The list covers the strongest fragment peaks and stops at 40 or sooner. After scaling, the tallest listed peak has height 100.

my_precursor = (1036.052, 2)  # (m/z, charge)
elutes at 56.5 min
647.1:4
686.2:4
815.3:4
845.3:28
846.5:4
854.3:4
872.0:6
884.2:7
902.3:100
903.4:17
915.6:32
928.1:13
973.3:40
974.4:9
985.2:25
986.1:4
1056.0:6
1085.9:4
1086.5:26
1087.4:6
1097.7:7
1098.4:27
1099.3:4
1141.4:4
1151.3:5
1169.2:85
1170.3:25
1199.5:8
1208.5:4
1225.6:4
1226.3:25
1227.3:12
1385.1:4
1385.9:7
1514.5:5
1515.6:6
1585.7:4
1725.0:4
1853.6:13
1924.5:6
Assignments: 647.1 -> y7 | 845.3 -> y9 +PT | 902.3 -> y10 +G | 973.3 -> y11 +A | 1086.5 -> y12 +L | 1199.5 -> y13 +L | 1514.5 -> y15 +EW | 1585.7 -> y16 +A | 915.6 -> y18^2+ +PF | 686.2 -> b7 | 872.0 -> b8 +W | 985.2 -> b9 +L | 1098.4 -> b10 +L | 1169.2 -> b11 +A | 1226.3 -> b12 +G | 1853.6 -> b19 | 1924.5 -> b20 +A | 884.2 -> y10-H2O | 854.3 -> b8-H2O | 1151.3 -> b11-H2O | 1208.5 -> b12-H2O | 1141.4 -> a11 | 903.4 -> y10 M+1 | 974.4 -> y11 M+1 | 986.1 -> b9 M+1 | 1087.4 -> y12 M+1 | 1099.3 -> b10 M+1 | 1170.3 -> b11 M+1 | 1227.3 -> b12 M+1
Possible peptides:
1. GLAPFAEWLLAGPTGGSVEAK (99%)
Modifications: none; Elemental formula: C96H147N23O28; Intensity explained: 90%; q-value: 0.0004; Source protein: S1 motif domain-containing protein (C8U37_10567, A0A2T5IMY0); Residues: 126-146

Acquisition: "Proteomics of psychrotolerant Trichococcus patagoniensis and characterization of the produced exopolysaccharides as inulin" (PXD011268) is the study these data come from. Sample organism: Trichococcus patagoniensis. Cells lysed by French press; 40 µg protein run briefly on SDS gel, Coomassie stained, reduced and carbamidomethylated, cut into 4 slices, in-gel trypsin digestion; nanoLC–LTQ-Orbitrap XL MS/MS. Recorded for this sample: strain: DSM 18806T; material: cells; treatment: growth at 0 °C; extract: French press lysate, in-gel tryptic digest; fraction: gel slice b. Protein cleavage by trypsin. Frag. method: CID. Expect fragment mass errors of up to 0.5 m/z.